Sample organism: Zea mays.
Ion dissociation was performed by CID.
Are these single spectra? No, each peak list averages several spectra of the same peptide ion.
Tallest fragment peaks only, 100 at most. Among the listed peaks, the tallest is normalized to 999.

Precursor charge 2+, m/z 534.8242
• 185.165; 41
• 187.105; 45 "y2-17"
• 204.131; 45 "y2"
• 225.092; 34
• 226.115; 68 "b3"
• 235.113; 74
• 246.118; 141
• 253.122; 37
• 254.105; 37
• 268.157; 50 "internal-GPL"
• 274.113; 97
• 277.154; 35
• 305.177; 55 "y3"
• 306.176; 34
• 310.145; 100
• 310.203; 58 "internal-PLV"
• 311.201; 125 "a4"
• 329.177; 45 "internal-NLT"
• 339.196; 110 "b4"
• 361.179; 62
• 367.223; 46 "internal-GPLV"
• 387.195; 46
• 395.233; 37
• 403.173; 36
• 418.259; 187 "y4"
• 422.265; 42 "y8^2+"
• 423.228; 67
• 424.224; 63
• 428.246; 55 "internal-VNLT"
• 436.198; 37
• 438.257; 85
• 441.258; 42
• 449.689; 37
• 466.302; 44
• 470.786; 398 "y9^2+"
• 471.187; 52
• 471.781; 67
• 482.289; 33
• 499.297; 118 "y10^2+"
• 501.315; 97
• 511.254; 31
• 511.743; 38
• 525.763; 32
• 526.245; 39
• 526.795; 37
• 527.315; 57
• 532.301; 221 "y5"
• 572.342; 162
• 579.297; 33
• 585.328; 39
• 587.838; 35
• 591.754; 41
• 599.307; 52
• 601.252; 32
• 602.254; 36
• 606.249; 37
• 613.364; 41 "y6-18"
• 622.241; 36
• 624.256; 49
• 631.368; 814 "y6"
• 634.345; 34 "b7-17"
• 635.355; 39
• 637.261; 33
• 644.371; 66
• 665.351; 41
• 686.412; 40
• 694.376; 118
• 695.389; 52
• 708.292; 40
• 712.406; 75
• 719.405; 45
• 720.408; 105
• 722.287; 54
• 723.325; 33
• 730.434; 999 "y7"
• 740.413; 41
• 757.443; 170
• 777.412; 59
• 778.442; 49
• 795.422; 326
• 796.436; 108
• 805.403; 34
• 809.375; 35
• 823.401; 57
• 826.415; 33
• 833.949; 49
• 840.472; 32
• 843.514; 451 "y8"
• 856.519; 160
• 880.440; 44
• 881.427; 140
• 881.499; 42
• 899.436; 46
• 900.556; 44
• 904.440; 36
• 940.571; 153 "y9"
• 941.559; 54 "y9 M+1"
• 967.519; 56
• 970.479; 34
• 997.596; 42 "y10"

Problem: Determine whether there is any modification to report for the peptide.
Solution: None.

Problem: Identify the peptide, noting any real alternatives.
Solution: AGPLVVNLTGK (0.99)

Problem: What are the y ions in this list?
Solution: y2, y3, y4, y5, y6, y7, y8, y9 and y10.